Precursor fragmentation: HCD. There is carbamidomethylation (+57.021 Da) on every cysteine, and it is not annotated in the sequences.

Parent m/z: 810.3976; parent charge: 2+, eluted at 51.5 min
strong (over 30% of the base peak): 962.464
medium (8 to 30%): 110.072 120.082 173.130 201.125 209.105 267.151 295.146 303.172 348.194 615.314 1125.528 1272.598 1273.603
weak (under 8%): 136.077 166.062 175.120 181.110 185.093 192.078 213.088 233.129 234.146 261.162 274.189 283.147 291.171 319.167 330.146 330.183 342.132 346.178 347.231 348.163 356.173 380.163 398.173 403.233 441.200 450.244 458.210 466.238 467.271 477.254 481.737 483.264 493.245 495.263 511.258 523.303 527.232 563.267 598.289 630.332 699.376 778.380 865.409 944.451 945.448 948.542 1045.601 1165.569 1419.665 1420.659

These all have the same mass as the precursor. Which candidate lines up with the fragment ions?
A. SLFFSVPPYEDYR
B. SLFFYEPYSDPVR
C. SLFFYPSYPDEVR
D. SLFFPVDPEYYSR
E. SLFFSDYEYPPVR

Result: C, SLFFYPSYPDEVR.

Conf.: 99%
Annotated peaks: 120.082 F immonium, 136.077 Y immonium, 173.130 a2+, 175.120 y1+, 185.093 internal PS, 201.125 b2+, 213.088 internal PD, 261.162 internal LF, 267.151 internal FF-CO, 274.189 y2+, 295.146 internal FF, 330.183 b3-H2O+, 342.132 internal PDE, 348.194 b3+, 403.233 y3+, 441.200 internal PDEV, 458.210 internal FFY, 467.271 a4+, 477.254 b4-H2O+, 481.737 y8++, 495.263 b4+, 563.267 y9++, 598.289 y5-NH3+, 615.314 y5+, 778.380 y6+, 865.409 y7+, 944.451 y8-H2O+, 945.448 y8-H2O+ iso1, 962.464 y8+, 1125.528 y9+, 1272.598 y10+, 1273.603 y10+ iso1, 1419.665 y11+, 1420.659 y11+ iso1